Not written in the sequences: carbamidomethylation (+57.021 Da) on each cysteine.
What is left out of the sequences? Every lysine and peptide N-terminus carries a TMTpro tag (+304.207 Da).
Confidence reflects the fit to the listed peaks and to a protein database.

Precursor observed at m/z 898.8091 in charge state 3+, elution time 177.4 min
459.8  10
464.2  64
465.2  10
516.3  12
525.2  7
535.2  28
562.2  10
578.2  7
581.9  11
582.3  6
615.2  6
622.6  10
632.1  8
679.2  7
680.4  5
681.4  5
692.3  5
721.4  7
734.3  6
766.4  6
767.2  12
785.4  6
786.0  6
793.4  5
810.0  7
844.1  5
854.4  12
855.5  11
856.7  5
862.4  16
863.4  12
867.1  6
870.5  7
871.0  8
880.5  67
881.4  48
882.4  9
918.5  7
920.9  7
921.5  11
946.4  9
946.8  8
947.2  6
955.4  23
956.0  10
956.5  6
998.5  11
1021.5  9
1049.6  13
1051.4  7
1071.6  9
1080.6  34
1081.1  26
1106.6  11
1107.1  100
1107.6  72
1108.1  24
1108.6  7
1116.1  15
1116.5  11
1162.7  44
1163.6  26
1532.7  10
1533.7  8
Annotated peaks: y4 (464.2), y5 +A (535.2), y7 +MT (767.2), y8 +S (854.4), y9 +T (955.4), y14 (1532.7), b4 (721.4), b7 +QSL (1049.6), b8 +I (1162.7), b8^2 (581.9), b11^2 +PFY (785.4), b13^2 +VA (870.5), b14^2 +T (921.5), b17^2 +SMT (1080.6), b18^2 +A (1116.1), b6-H2O (918.5), b17-H2O^2 (1071.6), b18-H2O^2 (1107.1), b15-H2O^2 or b15-NH3^2 (956.0), y4+i (465.2), b8+i (1163.6), y14+i (1533.7)
Possible peptides:
1. GIFVQSLIPFYVATSMTAPSNF, probable
Modifications: only the fixed ones
Molecular formula: C121[13C]7H193N25[15N]2O34S
Calculated mass: 2693.4100 Da
Precursor mass error: -1.7 ppm
Matched intensity: 47%
Bond coverage: 9 of 21
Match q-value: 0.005
Neutral mass: 2693.405 Da
Peptide ends: one end was not made by the enzyme
Residues whose order the peaks leave open: G1-V4, Q5-L7, P9-Y11, V12-A13, M16-T17, P19-F22

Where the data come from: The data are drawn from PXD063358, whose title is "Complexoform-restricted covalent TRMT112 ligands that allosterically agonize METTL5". The sample was prepared from Homo sapiens. Ramos cells treated with competitors (50 µM, 3 h) then alkyne probes (10 µM, 1 h); lysate click-conjugated to biotin-azide, streptavidin-enriched, on-bead trypsin digest, TMT labelled, fractionated; C18 nanoLC, Orbitrap MS3-based TMT quantification. Experimental condition: strain: Ramos; material: cells; extract: streptavidin enrichment of probe-labelled proteins (protein-directed ABPP); method: TMT multiplex, MS3, Orbitrap; multiplexed conditions: DMSO or competitors FWG-1A, FWG-1B, FWG-2A, FWG-2B (50 µM, 3 h) followed by alkyne probes FWG-3A, FWG-3B, FWG-4A, FWG-4B (10 µM, 1 h); fraction: 03. Proteolytic enzyme: trypsin. Note that fragmentation was by CID. MS2 resolution: low (0.5 m/z tolerance).